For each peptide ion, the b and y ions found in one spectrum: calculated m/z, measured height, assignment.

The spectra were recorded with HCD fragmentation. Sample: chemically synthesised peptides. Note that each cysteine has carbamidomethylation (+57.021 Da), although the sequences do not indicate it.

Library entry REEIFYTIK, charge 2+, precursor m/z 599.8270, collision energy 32
147.11[10000] [y1+]
260.20[4878] [y2+]
264.64[42] [b4++]
286.15[314] [b2+]
338.18[537] [b5++]
361.24[2135] [y3+]
415.19[1230] [b3+]
419.71[573] [b6++]
470.23[1782] [b7++]
524.31[749] [y4+]
526.77[38] [b8++]
528.28[2817] [b4+]
671.38[314] [y5+]
675.35[7041] [b5+]
784.46[177] [y6+]
838.41[4458] [b6+]
913.50[123] [y7+]
939.46[6470] [b7+]
1042.55[186] [y8+]
1052.54[2375] [b8+]

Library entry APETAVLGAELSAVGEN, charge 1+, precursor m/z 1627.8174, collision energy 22
682.38[640] [b7+]
739.40[880] [b8+]
810.44[1389] [b9+]
939.48[2333] [b10+]
946.45[1418] [y10+]
1052.56[3582] [b11+]
1059.53[2024] [y11+]
1139.59[1948] [b12+]
1210.63[3018] [b13+]
1309.70[10000] [b14+]
1366.72[1248] [b15+]
1495.76[3330] [b16+]

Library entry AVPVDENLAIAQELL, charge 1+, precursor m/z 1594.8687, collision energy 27
268.17[118] [b3+]
367.23[131] [b4+]
374.23[139] [y3+]
482.26[96] [b5+]
502.29[367] [y4+]
573.32[366] [y5+]
611.30[493] [b6+]
686.41[572] [y6+]
725.35[983] [b7+]
757.45[737] [y7+]
838.43[5459] [b8+]
870.53[595] [y8+]
909.47[9761] [b9+]
1022.55[10000] [b10+]
1093.59[4500] [b11+]
1113.61[152] [y10+]
1221.65[2024] [b12+]
1228.64[97] [y11+]
1350.69[4595] [b13+]
1424.76[4070] [y13+]
1463.77[2301] [b14+]

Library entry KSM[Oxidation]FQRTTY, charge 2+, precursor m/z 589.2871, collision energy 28
182.08[973] [y1+]
216.13[1006] [b2+]
283.13[828] [y2+]
363.17[399] [b3+]
384.18[140] [y3+]
397.70[441] [b6++]
448.23[1143] [b7++]
481.72[410] [y7++]
498.75[5234] [b8++]
510.24[236] [b4+]
525.24[469] [y8++]
540.28[1570] [y4+]
638.30[359] [b5+]
668.34[1516] [y5+]
794.40[327] [b6+]
815.40[3105] [y6+]
895.45[227] [b7+]
962.44[2603] [y7+]
1049.47[10000] [y8+]

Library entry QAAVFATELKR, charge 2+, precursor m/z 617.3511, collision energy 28
175.12[1548] [y1+]
200.10[3188] [b2+]
271.14[3940] [b3+]
303.21[317] [y2+]
323.70[146] [y5++]
359.22[222] [y6++]
370.21[1791] [b4+]
416.30[755] [y3+]
432.75[1986] [y7++]
482.28[967] [y8++]
517.28[235] [b5+]
517.80[1415] [y9++]
545.34[729] [y4+]
553.32[921] [y10++]
588.31[179] [b6+]
646.39[2698] [y5+]
717.43[5195] [y6+]
864.49[10000] [y7+]
963.56[3254] [y8+]
1034.60[3950] [y9+]
1105.64[541] [y10+]

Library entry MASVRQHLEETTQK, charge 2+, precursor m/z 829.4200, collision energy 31
147.11[2649] [y1+]
203.08[691] [b2+]
275.17[4080] [y2+]
376.22[6274] [y3+]
477.27[7168] [y4+]
526.77[3037] [b9++]
545.29[2181] [b5+]
591.29[10000] [b10++]
606.31[4121] [y5+]
641.81[5425] [b11++]
673.35[1982] [b6+]
684.87[873] [y11++]
692.34[5684] [b12++]
728.38[3103] [y12++]
735.35[4648] [y6+]
756.37[7495] [b13++]
763.90[876] [y13++]
810.40[6162] [b7+]
848.44[3406] [y7+]
923.49[8706] [b8+]
985.49[1183] [y8+]
1052.53[8853] [b9+]
1181.57[9541] [b10+]
1282.62[3792] [b11+]
1383.67[3184] [b12+]
1511.73[762] [b13+]

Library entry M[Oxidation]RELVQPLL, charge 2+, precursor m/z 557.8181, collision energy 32
132.10[380] [y1+]
245.19[778] [y2+]
273.64[140] [b4++]
323.17[645] [b5++]
342.24[2827] [y3+]
387.20[1903] [b6++]
433.19[149] [b3+]
435.73[970] [b7++]
470.30[141] [y4+]
546.27[1465] [b4+]
645.34[3452] [b5+]
773.40[10000] [b6+]
983.53[265] [b8+]

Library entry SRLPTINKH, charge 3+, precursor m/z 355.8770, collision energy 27
156.08[5884] [y1+]
179.12[97] [b3++]
199.61[231] [y3++]
227.64[429] [b4++]
244.14[2422] [b2+]
256.15[581] [y4++]
278.17[407] [b5++]
284.17[949] [y2+]
355.20[414] [y6++]
357.22[10000] [b3+]
398.21[3838] [y3+]
411.75[81] [y7++]
454.28[102] [b4+]
455.78[326] [b8++]
489.80[62] [y8++]
511.30[3945] [y4+]
555.32[6333] [b5+]
612.35[1125] [y5+]
668.41[332] [b6+]
709.40[133] [y6+]
782.45[168] [b7+]